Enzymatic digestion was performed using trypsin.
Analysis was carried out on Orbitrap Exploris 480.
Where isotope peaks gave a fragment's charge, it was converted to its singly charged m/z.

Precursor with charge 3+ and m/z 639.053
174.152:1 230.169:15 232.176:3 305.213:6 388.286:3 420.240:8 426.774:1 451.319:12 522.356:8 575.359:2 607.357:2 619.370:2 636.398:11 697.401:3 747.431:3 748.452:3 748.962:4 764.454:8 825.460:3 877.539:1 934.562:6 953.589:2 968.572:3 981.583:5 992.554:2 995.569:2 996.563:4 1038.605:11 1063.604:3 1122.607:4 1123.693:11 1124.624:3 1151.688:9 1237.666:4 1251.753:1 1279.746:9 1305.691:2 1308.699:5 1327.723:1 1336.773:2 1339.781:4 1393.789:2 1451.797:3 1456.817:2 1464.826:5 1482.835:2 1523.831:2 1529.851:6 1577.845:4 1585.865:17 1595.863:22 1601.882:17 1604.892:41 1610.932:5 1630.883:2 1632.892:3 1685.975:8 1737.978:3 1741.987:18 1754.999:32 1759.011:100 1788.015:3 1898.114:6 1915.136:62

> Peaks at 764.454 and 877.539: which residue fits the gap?
gap=113.085; residue=leucine or isoleucine (L/I); residue mass=113.084

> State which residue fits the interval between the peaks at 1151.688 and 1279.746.
A difference of 128.058 is observed; it matches glutamine (Q), residue mass 128.059.

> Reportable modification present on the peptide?
Yes. Modification list: a TMTpro tag on the N-terminus, a TMTpro tag on K2 and a TMTpro tag on K9.

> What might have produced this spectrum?
(+304.21)-DK(+304.21)EGIQNAK(+304.21)
Estimated confidence: 0.99

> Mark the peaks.
precursor+ at 1915.136, y1+ at 451.319, a5+ at 1123.693, b4+ at 1038.605, y3+ at 636.398, b6+ at 1279.746, b5+ at 1151.688, b1+ at 420.240, y4+ at 764.454, y2+ at 522.356, y6+ at 934.562, tag ion at 305.213, b3+ at 981.583, b8+ at 1464.826, y8++ at 748.452, b7++ at 697.401, y7+ at 1063.604, y4-NH3+ at 747.431, y3-NH3+ at 619.370, a3+ at 953.589, b7+ at 1393.789, a6+ at 1251.753, b2++ at 426.774, y5+ at 877.539

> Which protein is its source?
Hexokinase-1 (Hk1, P05708), residues 345 to 353.

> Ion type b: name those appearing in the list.
b1, b2, b3, b4, b5, b6, b7 and b8.